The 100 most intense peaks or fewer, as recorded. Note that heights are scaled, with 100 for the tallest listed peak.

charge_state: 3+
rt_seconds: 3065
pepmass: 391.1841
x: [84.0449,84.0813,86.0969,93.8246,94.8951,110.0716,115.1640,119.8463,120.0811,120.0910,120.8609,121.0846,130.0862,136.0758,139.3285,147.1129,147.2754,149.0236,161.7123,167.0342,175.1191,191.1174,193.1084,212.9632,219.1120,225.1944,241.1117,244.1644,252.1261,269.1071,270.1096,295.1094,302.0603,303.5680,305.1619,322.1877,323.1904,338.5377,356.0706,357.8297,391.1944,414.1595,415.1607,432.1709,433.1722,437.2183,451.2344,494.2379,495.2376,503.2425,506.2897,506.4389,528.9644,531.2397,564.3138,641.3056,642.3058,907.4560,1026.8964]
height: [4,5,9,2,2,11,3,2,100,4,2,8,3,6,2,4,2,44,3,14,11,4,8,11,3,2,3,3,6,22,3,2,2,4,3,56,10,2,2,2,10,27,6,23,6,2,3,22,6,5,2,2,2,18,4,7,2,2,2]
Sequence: HMYVFGDFR (confidence 99%)
PTMs: none | Calculated monoisotopic mass: 1170.5280 Da | Backbone bonds with an ion: 7 of 8 | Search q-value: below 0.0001 | Organism: Bos taurus
Annotated peaks:
110.07	imm H
120.08	imm F
121.08	imm F isotope
136.08	imm Y
175.12	y1
219.11	y3^2+
241.11	a2
269.11	b2
270.11	b2 isotope
295.11	internal MY
305.16	y2-NH3
322.19	y2
323.19	y2 isotope
414.16	b3-H2O
415.16	b3-H2O isotope
432.17	b3
433.17	b3 isotope
437.22	y3
494.24	y4
495.24	y4 isotope
503.24	a4
531.24	b4
641.31	y5
642.31	y5 isotope

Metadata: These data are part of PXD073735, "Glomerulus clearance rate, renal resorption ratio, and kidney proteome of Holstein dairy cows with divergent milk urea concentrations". The sample was obtained from Bos taurus. Conditions of this sample: strain: German Holstein; material: kidney cortex and medulla; medium: total mixed ration, 15% crude protein. Digestion: trypsin. Run on Q Exactive HF.